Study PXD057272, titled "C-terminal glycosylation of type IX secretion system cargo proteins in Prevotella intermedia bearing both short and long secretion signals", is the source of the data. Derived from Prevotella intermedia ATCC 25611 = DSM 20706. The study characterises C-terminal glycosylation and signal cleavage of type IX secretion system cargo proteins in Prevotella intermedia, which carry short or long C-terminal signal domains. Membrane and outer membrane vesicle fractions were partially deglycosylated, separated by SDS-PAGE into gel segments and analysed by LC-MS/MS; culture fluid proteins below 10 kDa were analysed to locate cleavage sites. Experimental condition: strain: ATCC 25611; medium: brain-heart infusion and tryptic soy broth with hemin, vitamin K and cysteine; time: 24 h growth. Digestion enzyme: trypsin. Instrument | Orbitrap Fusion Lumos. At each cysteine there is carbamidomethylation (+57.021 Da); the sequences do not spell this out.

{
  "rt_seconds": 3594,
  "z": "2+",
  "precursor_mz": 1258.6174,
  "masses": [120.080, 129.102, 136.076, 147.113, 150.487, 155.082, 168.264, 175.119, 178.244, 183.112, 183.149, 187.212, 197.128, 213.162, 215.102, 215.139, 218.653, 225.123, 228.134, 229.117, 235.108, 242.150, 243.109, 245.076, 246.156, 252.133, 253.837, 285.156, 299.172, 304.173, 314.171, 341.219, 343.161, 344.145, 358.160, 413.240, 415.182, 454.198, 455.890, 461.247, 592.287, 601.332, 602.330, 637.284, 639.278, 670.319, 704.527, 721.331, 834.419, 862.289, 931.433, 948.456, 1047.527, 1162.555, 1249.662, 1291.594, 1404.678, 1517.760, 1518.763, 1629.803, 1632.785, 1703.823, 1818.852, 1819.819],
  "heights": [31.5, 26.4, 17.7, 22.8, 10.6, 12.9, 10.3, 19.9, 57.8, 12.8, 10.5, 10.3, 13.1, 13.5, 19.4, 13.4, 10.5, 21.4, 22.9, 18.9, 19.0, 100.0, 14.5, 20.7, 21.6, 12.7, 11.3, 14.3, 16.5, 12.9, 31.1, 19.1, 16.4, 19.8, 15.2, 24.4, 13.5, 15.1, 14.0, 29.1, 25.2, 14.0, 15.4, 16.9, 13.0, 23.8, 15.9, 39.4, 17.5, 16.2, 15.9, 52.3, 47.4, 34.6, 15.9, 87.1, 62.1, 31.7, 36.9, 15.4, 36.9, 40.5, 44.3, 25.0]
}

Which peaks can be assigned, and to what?
175.119: y1 +R, 246.156: y2 +A, 461.247: y4 +SQ, 592.287: y5 +M, 721.331: y6 +E, 834.419: y7 +I, 948.456: y8 +N, 1047.527: y9 +V, 1162.555: y10 +D, 1291.594: y11 +E, 1404.678: y12 +I, 1517.760: y13 +L, 1632.785: y14 +D, 1703.823: y15 +A, 1818.852: y16 +D, 242.150: b2 +LQ, 341.219: b3 +V, 931.433: y8-NH3, 225.123: b2-NH3, 215.102: int VD, 228.134: int QV, 229.117: int LD, 245.076: int DE, 343.161: int QVD, 344.145: int VDE, 358.160: int DEL, 413.240: int ADLI, 415.182: int LDAD, 1518.763: y13 M+1

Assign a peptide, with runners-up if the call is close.
LQVDELDADLIEDVNIEMSQAR
Confidence: 0.99

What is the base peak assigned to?
What appears at m/z 242.150 is b2, namely the first 2 residues (LQ), charge 1+.